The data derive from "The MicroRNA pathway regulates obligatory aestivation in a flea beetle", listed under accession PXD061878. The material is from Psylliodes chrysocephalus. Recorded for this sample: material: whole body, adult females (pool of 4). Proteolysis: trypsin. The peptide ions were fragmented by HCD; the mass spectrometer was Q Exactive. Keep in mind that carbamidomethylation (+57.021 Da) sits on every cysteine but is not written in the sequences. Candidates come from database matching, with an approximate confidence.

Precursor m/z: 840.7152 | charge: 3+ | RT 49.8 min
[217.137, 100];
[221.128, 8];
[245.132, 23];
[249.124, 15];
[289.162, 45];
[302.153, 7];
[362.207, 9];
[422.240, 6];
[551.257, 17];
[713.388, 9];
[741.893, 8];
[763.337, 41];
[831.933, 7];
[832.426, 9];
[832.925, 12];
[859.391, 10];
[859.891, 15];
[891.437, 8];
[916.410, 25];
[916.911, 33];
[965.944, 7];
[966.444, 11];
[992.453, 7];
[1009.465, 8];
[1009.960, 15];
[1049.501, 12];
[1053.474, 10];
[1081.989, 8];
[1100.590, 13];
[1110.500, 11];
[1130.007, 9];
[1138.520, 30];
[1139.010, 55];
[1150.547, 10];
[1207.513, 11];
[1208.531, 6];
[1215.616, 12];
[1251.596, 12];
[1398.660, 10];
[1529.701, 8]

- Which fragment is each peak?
  217.14 -> a2, 221.13 -> internal-FT-CO, 245.13 -> b2, 249.12 -> internal-FT, 289.16 -> y2, 302.15 -> b3, 551.26 -> y4, 763.34 -> y6, 859.39 -> y15 2+, 859.89 -> y15 2+ isotope, 891.44 -> y7, 916.41 -> y16 2+, 916.91 -> y16 2+ isotope, 965.94 -> y17 2+, 966.44 -> y17 2+ isotope, 1009.47 -> y18 2+, 1009.96 -> y18 2+ isotope, 1049.50 -> y9, 1150.55 -> y10, 1251.60 -> y11, 1398.66 -> y12, 1529.70 -> y13

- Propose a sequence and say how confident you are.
  MLGGGSSVNGMMFTTGTKPDFDNR (99%)

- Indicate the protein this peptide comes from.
  Glucose-methanol-choline oxidoreductase N-terminal domain-containing protein (PSYICH_LOCUS11051, A0A9P0GI01), residues 138 to 161.

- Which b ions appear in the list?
  b2 and b3.

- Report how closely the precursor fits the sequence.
  -0.2 ppm, based on a calculated m/z of 840.7154.